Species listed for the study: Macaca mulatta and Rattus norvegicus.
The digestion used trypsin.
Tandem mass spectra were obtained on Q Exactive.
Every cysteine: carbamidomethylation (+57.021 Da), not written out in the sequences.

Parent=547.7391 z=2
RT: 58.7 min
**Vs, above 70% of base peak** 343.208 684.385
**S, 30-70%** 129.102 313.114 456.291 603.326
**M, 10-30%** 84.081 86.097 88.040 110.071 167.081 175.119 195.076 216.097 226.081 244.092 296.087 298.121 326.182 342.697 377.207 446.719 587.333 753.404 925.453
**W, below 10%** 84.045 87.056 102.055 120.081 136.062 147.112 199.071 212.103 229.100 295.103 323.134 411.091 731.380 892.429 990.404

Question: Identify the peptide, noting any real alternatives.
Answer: NES[Phospho]PMIPAR
Match probability: 99%

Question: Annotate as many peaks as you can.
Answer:
343.208: y3
684.385: y6
313.114: b3-H3PO4
456.291: y4
753.404: y7-H3PO4
377.207: y7-H3PO4^2
175.119: y1
587.333: y5
342.697: y6^2
216.097: a2
244.092: b2
86.097: Imm-L/I
326.182: y3-NH3
226.081: b2-H2O
102.055: Imm-E
411.091: b3
84.045: Imm-E-H2O
87.056: a1
229.100: internal PM

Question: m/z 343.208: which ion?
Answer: The peak at m/z 343.208 comes from y3, that is, the last 3 residues (PAR), charge 1+.